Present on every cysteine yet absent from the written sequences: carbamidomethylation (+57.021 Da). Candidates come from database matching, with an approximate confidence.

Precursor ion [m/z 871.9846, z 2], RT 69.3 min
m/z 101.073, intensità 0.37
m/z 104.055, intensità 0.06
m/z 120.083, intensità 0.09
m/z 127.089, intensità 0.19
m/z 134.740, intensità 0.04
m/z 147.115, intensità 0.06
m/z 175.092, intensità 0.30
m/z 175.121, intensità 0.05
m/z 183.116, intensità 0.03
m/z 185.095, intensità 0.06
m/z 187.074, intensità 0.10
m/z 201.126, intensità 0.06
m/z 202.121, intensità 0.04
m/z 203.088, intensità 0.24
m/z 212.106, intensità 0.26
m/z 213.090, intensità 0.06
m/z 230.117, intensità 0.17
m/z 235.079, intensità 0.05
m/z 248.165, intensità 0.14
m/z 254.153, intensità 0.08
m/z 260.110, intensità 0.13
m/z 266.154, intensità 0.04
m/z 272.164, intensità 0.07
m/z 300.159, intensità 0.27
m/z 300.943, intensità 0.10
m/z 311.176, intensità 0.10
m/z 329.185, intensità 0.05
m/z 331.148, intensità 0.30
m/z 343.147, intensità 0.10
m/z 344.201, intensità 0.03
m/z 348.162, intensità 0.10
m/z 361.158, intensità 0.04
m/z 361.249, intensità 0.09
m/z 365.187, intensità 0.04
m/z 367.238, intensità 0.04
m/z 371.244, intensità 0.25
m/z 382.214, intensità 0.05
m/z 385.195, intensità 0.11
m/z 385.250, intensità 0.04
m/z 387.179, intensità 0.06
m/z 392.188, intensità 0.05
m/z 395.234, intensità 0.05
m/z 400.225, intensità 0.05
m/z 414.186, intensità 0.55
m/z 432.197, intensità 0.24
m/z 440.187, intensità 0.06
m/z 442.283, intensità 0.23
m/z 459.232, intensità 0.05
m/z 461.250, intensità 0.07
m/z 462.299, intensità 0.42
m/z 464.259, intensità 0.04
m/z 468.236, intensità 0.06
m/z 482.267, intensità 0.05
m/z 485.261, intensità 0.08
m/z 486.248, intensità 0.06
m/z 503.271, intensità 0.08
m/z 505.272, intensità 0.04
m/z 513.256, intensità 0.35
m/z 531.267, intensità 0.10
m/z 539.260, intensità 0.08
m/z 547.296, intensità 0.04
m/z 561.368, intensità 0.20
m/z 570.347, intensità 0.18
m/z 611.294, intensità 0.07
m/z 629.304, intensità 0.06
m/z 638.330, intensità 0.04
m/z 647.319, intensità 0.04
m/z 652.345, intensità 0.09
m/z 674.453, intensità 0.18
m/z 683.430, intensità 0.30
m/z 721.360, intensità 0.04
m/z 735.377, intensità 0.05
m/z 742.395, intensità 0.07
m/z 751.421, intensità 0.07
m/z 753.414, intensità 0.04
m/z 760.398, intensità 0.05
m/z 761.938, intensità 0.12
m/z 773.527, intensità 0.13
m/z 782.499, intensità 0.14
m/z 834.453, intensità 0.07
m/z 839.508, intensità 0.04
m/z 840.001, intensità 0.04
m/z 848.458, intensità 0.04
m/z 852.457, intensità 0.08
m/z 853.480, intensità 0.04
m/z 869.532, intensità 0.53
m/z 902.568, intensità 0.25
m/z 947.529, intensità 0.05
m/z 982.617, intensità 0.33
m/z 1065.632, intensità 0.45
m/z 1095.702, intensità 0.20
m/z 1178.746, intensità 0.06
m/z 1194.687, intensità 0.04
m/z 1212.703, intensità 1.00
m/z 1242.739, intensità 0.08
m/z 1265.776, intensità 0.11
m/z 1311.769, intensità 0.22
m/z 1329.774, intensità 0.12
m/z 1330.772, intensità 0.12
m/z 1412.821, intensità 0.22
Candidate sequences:
  AMQTVFYEVLVTLTK (prob. 0.99)
Modifications: none
Elemental formula: C81H131N17O23S
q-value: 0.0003
Protein: Isoleucine--tRNA ligase (ileS, A0AAW8R899)
Position in protein: 738-752
Residues whose order the peaks leave open: A1-M2
Labelled peaks: {"y1": 147.115, "y2": 248.165, "y3": 361.249, "y4": 462.299, "y5": 561.368, "y6": 674.453, "y7": 773.527, "y8": 902.568, "y9": 1065.632, "y10": 1212.703, "y11": 1311.769, "y12": 1412.821, "b2": 203.088, "b3": 331.148, "b4": 432.197, "b5": 531.267, "y10-H2O": 1194.687, "y13-H2O++": 761.938, "b4-H2O": 414.186, "b5-H2O": 513.256, "a2": 175.092, "a5": 503.271, "internal TV-H2O": 183.116, "internal TV": 201.126, "internal QT-CO": 202.121, "internal QT-H2O": 212.106, "internal QT": 230.117, "internal MQ": 260.110, "internal QTV-H2O": 311.176, "internal QTV": 329.185, "internal MQT-H2O": 343.147, "internal MQT": 361.158, "internal YEV": 392.188, "internal FYE": 440.187, "internal YEVL": 505.272, "internal VFYE": 539.260, "immonium Q": 101.073, "immonium M": 104.055, "immonium F": 120.083}

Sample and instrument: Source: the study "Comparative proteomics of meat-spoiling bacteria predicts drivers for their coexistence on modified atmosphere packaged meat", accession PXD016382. Sample conditions: material: bacterial cells; medium: meat simulation medium; time: exponential growth phase. Digest: trypsin. Acquired on Q Exactive HF-X with HCD.